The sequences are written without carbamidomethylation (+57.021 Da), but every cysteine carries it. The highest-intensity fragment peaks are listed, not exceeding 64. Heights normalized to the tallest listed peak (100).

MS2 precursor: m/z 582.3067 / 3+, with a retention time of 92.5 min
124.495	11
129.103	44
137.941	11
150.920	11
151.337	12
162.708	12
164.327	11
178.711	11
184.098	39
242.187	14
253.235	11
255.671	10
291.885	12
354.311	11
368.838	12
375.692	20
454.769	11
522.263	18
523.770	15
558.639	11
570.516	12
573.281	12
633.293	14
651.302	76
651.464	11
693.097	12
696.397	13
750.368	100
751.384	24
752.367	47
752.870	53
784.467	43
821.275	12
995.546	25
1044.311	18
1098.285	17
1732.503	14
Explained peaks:
- y6, 750.368
- y5, 651.302
- y12²⁺+i, 752.870
- y12²⁺, 752.367
- y1-H2O, 129.103
- b8, 995.546
- y6²⁺, 375.692
- y4, 522.263
- y5-H2O, 633.293
- b2, 242.187
- b6, 696.397
Interpretation: IKPEIDAK[+100.0160]VEEM[+15.9949]VK (0.90)
PTMs: succinylation on K8 and oxidation on M12; Error: +1.0 ppm; Bonds covered: 5 of 13; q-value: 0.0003; From protein: ATP synthase subunit d, mitochondrial (ATP7, P30902); Order not fixed by the main ion series: I1-K2, P3-D6, A7-K8, E11-K14

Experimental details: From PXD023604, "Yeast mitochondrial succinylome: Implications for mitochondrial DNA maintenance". organism=Saccharomyces cerevisiae. Experimental condition: material: mitochondria (mitoplasts); genotype: wild type; extract: anti-succinyllysine enrichment. Proteolytic enzyme: trypsin. Instrument and fragmentation method: LTQ Orbitrap Elite, HCD.